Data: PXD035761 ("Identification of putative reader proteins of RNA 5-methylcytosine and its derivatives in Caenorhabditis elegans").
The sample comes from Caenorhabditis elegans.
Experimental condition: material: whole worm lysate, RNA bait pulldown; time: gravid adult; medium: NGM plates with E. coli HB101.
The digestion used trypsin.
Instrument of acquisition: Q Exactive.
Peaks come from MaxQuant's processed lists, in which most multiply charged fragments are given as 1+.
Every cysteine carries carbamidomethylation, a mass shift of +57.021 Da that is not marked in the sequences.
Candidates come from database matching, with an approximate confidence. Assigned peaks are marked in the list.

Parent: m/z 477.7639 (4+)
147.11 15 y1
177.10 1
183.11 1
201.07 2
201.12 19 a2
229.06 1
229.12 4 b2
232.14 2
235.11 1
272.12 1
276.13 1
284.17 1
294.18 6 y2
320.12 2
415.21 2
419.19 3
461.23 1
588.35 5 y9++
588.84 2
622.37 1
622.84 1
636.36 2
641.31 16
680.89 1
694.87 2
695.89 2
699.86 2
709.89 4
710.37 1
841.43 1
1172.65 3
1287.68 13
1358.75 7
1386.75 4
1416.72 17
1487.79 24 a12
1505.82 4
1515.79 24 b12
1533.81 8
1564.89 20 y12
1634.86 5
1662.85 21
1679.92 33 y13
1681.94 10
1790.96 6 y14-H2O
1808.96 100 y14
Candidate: VEDFLERRLQTQVFK
Confidence in the match: secure, 99%
Calculated mass: 1907.0265 Da; Backbone bonds with an ion: 7 of 14; Precursor neutral mass: 1907.026 Da